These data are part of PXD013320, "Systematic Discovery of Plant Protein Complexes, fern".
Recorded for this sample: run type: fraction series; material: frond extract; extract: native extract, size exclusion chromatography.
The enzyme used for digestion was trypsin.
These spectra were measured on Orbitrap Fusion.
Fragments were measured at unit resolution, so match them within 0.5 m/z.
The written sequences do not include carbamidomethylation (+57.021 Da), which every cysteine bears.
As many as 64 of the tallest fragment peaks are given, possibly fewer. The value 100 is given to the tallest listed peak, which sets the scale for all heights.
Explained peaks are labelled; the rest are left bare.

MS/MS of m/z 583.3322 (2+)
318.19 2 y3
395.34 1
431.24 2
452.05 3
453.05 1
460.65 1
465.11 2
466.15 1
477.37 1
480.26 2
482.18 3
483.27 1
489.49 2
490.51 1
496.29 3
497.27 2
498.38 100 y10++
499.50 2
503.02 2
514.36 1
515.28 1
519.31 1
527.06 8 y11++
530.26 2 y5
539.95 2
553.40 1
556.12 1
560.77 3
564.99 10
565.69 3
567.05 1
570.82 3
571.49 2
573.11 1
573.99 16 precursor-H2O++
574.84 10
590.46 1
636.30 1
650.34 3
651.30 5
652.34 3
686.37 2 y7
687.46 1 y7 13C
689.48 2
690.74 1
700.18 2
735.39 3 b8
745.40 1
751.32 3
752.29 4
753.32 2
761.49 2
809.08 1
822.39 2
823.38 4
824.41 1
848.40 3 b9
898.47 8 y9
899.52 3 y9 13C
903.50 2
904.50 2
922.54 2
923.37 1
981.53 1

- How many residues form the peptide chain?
  12 residues long.

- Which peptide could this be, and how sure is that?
  LGPPDGVVINGK
Certainty: firm, 99%

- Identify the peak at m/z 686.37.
  The ion observed at m/z 686.37 is y7. It represents the last 7 residues (GVVINGK), charge 1+.

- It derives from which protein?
  Uncharacterized protein (KP509_02G005000, A0A8T2VA71), residues 209 to 220 (shared; other genes: 2).

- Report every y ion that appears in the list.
  y3, y5, y7, y9, y10 and y11.